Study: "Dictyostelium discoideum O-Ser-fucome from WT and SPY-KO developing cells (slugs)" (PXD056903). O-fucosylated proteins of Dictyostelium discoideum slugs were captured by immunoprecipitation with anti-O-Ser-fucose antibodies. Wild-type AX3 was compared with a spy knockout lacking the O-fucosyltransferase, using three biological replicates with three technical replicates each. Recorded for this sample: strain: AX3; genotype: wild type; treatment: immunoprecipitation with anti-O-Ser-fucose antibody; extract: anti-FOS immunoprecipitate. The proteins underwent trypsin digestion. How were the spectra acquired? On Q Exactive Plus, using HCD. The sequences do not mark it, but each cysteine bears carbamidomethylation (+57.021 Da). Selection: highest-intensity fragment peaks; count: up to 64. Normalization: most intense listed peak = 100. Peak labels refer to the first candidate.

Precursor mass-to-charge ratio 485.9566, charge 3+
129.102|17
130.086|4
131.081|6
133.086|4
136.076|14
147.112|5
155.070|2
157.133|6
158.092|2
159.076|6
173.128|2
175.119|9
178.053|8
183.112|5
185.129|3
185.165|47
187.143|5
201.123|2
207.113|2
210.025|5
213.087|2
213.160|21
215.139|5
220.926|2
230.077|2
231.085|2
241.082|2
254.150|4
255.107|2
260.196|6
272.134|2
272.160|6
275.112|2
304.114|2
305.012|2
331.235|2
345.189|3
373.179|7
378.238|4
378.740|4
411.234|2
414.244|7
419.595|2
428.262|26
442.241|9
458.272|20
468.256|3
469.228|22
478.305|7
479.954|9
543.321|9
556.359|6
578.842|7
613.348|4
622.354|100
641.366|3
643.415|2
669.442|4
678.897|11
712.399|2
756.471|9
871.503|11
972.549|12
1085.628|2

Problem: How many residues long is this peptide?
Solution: Length: 14 residues.

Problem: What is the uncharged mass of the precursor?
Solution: 1454.848 Da, from (m/z − 1.00728) × 3.

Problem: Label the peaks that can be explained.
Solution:
y1 +R 175.12
y4 +PGV 428.26
y5 +K 556.36
y6 +L 669.44
y7 +S 756.47
y7(2+) 378.74
y8 +D 871.50
y9 +T 972.55
y10 +L 1085.63
y10(2+) 543.32
y11(2+) +A 578.84
y12(2+) +S 622.35
y13(2+) +L 678.90
b2 +VL 213.16
y1-NH3 158.09
y4-NH3 411.23
y12-H2O(2+) 613.35
a2 185.17
parent-H2O(3+) 479.95
internal SA-CO 131.08
internal AL-CO 157.13
internal SA 159.08
internal LS-CO 173.13
internal LS-H2O 183.11
internal AL 185.13
internal LT-CO 187.14
internal LS 201.12
internal LT 215.14
internal PGV 254.15
internal LSA 272.16
internal TDS 304.11

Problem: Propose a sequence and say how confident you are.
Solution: VLSALTDSLKPGVR
Reliability: 99%

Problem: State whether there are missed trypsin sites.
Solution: None were missed.

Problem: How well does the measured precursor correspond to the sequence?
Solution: Against the calculated m/z of 485.9558, the error is +1.6 ppm.

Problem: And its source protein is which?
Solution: Gelation factor (abpC, P13466), residues 158 to 171.

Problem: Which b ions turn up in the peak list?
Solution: b2.